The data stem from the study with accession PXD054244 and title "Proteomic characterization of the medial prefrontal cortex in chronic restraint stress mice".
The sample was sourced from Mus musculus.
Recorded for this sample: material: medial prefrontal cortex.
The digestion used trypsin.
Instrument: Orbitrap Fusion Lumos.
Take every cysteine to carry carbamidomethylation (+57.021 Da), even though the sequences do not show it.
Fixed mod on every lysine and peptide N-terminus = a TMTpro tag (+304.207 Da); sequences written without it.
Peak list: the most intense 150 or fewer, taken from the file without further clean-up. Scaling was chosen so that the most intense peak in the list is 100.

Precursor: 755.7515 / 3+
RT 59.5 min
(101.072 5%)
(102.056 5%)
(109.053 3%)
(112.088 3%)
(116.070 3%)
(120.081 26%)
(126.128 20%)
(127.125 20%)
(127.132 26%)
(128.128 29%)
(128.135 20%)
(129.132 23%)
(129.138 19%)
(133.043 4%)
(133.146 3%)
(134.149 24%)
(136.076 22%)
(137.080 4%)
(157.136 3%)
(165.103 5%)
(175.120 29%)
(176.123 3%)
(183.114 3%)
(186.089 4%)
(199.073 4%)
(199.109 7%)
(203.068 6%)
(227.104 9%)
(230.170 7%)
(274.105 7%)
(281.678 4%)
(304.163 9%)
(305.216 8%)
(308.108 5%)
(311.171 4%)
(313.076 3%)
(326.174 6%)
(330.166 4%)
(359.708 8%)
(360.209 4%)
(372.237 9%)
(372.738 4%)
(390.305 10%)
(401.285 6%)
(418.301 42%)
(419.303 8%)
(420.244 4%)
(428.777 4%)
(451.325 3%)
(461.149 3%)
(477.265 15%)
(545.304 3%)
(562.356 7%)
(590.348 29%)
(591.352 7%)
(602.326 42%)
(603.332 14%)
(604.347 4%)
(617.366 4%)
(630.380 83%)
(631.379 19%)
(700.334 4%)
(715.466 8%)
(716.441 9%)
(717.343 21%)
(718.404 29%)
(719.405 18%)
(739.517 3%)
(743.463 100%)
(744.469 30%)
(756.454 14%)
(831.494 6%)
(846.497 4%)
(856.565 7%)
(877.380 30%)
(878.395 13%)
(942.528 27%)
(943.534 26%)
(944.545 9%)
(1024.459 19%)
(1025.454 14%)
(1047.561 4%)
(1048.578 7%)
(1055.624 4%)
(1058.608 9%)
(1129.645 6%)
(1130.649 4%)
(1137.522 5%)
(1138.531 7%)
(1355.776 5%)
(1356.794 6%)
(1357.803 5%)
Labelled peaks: 175.12 [y1], 718.40 [b4], 128.13 [tag reporter], 590.35 [b3], 942.53 [y8], 127.13 [tag reporter], 943.53 [y8 isotope], 134.15 [tag reporter], 129.13 [tag reporter], 136.08 [imm(Y)], 128.14 [tag reporter], 126.13 [tag reporter], 127.13 [tag reporter], 129.14 [tag reporter], 719.41 [b4 isotope], 477.27 [b2], 944.55 [y8 2nd isotope], 716.44 [y6], 305.22 [intact tag], 591.35 [b3 isotope], 562.36 [a3], 401.29 [y3], 326.17 [int PEV], 831.49 [b5], 102.06 [imm(E)], 101.07 [imm(Q)], 617.37 [y5], 1047.56 [b7], 330.17 [int LSE], 137.08 [imm(Y) isotope], 420.24 [b1], 1055.62 [y9], 112.09 [imm(R-NH3)], 176.12 [y1 isotope], 133.15 [tag reporter]
Proposed sequence: DGIQLSEYLPEVTDLLR
Estimated probability: 0.99
Also possible: none
Molecular formula: C95[13C]7H166N22[15N]2O33 | Calculated monoisotopic mass: 2264.2225 Da | Precursor error: +4.5 ppm | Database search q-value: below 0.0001 | Source protein: Nuclear pore complex protein Nup133 (Nup133, Q8R0G9) | Position in protein: 1110-1126 | Protein's organism: Mus musculus